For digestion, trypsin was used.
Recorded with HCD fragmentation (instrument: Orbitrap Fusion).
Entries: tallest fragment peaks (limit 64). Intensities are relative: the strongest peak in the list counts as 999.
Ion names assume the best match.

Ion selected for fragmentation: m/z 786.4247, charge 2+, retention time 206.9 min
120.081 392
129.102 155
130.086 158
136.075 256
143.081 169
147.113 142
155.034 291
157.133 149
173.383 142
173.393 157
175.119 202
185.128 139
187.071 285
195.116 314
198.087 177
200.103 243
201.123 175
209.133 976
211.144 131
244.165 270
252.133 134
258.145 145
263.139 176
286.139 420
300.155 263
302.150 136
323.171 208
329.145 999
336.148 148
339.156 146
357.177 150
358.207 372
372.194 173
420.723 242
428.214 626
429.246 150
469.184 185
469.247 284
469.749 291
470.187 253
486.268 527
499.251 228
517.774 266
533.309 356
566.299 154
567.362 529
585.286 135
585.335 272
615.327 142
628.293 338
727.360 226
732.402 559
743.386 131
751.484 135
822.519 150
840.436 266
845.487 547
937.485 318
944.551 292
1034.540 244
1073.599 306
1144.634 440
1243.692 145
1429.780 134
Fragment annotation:
- y1 +K, 147.113
- y2 +P, 244.165
- y3 +N, 358.207
- y4 +A, 429.246
- y5 +G, 486.268
- y6 +V, 585.335
- y7 +F, 732.402
- y8 +I, 845.487
- y9 +V, 944.551
- y10 +E, 1073.599
- y11 +A, 1144.634
- y12 +V, 1243.692
- y14 +GE, 1429.780
- b1 +[+43.0058]-V, 143.081
- b2 +G, 200.103
- b3 +E, 329.145
- b4 +V, 428.214
- b5 +A, 499.251
- b6 +E, 628.293
- b7 +V, 727.360
- y1-H2O, 129.102
- y1-NH3, 130.086
- internal GE, 187.071
- internal GEV, 286.139
- internal EVA, 300.155
- internal GEVA, 357.177
- imm F, 120.081
Top candidate: [+43.0058]-VGEVAEVIFVGANPK
Chance of being right: 90%
Elemental formula: C71H114N18O22
Precursor mass error: -0.4 ppm
Share of listed intensity explained: 51%
Bonds covered: 14 of 14
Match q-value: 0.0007
Precursor neutral mass: 1570.835 Da
Order not fixed by the main ion series: none